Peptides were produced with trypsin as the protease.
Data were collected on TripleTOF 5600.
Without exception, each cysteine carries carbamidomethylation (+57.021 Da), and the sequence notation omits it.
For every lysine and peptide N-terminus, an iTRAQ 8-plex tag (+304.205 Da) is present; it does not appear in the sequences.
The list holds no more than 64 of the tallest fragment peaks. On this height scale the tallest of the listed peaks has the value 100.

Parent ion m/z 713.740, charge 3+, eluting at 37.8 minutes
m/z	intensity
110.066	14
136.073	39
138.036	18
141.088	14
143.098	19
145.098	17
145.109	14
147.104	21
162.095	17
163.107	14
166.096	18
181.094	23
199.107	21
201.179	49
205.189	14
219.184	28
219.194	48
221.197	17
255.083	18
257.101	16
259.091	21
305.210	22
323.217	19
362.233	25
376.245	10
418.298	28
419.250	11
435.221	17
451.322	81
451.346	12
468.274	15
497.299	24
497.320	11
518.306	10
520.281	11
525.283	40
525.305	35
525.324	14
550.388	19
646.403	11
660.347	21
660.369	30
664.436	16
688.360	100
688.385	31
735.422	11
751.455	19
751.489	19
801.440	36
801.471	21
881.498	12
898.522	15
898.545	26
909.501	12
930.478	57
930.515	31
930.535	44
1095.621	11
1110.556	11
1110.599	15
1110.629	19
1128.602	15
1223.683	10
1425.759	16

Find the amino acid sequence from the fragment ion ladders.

The neutral mass of the precursor (m/z 713.740, 3+) is 2138.198 Da.

y ions, from the C-terminus, starting at water plus a proton (19.018):
y1 451.322: +432.304 = K(+304.21)
y2 550.388: +99.066 = V
y3 664.436: +114.048 = N
y4 751.455: +87.019 = S
y5 898.522: +147.067 = F
Subtract the last y ion from the whole peptide (MH+): 1240.68 = residues not identified by this step

Reading from the N-terminal end, the b series starts at a proton (1.007):
b1 362.233: +361.226 = G with the terminal +304.21
b2 525.305: +163.072 = Y
b3 688.360: +163.055 = Y
b4 801.440: +113.080 = L/I
b5 930.478: +129.038 = E

Joining the ladders at b 930.478 and y 898.522: 311.21 = residues not identified by this step

That gives GYYLE<311.21>FSNVK; these steps do not settle the rest. Any L could be I.

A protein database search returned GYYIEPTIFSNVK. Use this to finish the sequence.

311.21 = PTI (calculated 311.185)
Total: 2138.187 Da calculated, 2138.198 Da from the precursor.

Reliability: 0.99
Annotation:
  136.073 imm Y
  305.210 cleaved tag
  362.233 b1
  451.322 y1
  497.299 a2
  525.305 b2
  550.388 y2
  660.369 a3
  664.436 y3
  688.360 b3
  751.455 y4
  801.440 b4
  881.498 y5-17
  898.522 y5
  930.478 b5
  1095.621 y7-17
  1110.556 b7-18
  1128.602 b7
  1223.683 b8-18